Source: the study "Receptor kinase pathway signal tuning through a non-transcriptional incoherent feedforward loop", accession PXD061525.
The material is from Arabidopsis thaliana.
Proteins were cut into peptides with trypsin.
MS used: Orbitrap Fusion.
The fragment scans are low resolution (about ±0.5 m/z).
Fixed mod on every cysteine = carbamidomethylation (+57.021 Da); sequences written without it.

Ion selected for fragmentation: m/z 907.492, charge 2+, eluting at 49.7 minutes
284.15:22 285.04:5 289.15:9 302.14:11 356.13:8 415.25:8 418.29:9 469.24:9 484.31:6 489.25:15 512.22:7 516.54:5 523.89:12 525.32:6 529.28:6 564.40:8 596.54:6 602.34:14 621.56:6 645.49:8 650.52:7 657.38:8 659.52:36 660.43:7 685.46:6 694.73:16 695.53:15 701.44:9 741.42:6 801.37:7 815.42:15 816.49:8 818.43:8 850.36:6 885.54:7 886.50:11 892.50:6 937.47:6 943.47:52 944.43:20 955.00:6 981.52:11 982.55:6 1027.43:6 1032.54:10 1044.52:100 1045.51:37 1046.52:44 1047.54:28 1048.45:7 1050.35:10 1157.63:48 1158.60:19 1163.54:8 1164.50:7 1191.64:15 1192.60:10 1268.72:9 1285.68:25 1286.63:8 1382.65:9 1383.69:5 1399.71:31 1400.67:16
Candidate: STLLNQLTGANVLAENR
Match confidence: confident
Runners-up: none close
Formula: C76H132N24O27
Calculated monoisotopic mass: 1812.9694 Da
Cleavages seen: 13 of 16
Precursor neutral mass: 1812.969 Da
Labelled peaks:
284.15,b3-H2O
289.15,y2
302.14,b3
415.25,b4
418.29,y3
489.25,y4
512.22,b5-NH3
529.28,b5
602.34,y5
657.38,b6
701.44,y6
815.42,y7
816.49,y7 isotope
886.50,y8
943.47,y9
944.43,y9 isotope
981.52,b10-H2O
1027.43,y10-NH3
1044.52,y10
1045.51,y10 isotope
1157.63,y11
1158.60,y11 isotope
1268.72,y12-NH3
1285.68,y12
1286.63,y12 isotope
1382.65,y13-NH3
1383.69,y13-NH3 isotope
1399.71,y13
1400.67,y13 isotope